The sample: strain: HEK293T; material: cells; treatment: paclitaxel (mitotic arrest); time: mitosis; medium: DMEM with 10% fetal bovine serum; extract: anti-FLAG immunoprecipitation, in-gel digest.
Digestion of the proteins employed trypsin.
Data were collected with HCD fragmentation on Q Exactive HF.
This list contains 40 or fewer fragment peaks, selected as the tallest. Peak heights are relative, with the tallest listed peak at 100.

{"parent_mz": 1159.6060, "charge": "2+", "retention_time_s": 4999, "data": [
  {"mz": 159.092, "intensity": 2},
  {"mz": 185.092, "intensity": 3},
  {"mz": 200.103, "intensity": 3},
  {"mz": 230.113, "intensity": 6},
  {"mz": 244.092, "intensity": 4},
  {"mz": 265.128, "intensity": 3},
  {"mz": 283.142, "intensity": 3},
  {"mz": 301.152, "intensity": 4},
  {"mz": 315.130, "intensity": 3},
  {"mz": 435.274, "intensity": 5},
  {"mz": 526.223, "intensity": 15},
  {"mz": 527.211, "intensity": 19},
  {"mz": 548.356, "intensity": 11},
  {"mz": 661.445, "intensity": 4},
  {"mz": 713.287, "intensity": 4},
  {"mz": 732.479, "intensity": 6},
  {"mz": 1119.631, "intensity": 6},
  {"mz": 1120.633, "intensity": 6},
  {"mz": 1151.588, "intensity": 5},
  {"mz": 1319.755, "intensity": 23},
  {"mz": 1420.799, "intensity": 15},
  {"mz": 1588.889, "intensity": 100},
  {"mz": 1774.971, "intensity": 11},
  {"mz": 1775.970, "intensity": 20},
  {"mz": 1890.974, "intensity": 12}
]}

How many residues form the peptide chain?
Length: 20 residues.

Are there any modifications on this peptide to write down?
Yes, the peptide bears carbamidomethylation on C13.

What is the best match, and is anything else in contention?
- QTAQDWPATSLNC(cam)IAILFLR (near certain)

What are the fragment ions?
159.092: imm(W)
200.103: internal AQ
230.113: b2
244.092: internal QD
283.142: b3-H2O
301.152: b3
315.130: internal AQD
435.274: y3
526.223: b5-H2O
527.211: b5-NH3
548.356: y4
661.445: y5
713.287: b6-NH3
732.479: y6
1119.631: y9
1120.633: y9 M+1
1319.755: y11
1420.799: y12
1588.889: y14
1774.971: y15
1775.970: y15 M+1

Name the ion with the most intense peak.
The ion y14 gives the peak at m/z 1588.889; it corresponds to the last 14 residues (PATSLNCIAILFLR), charge 1+.

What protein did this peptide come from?
Small ribosomal subunit protein mS39 (PTCD3, Q96EY7), residues 566 to 585.